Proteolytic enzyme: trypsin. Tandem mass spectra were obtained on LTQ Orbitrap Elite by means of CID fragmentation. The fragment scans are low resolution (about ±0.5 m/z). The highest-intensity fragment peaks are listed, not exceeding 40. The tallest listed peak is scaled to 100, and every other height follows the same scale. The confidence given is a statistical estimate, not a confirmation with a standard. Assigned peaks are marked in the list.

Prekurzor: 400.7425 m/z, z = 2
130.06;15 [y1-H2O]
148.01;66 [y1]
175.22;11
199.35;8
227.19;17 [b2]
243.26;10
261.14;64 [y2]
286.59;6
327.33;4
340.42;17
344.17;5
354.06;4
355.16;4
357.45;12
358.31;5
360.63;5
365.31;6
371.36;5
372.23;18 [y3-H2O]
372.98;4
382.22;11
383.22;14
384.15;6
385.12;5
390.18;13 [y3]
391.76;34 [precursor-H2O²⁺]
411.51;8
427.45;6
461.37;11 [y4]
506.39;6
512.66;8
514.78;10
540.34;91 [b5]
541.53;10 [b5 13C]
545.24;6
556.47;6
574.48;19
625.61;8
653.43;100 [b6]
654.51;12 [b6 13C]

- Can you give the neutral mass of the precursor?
  The value is 799.470 Da, the product of (m/z − 1.00728) and 2.

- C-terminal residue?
  E (glutamate).

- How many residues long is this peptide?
  The peptide is 7 residues long.

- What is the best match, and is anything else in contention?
  ILLAELE
Estimated confidence: 0.98
Next best: none in contention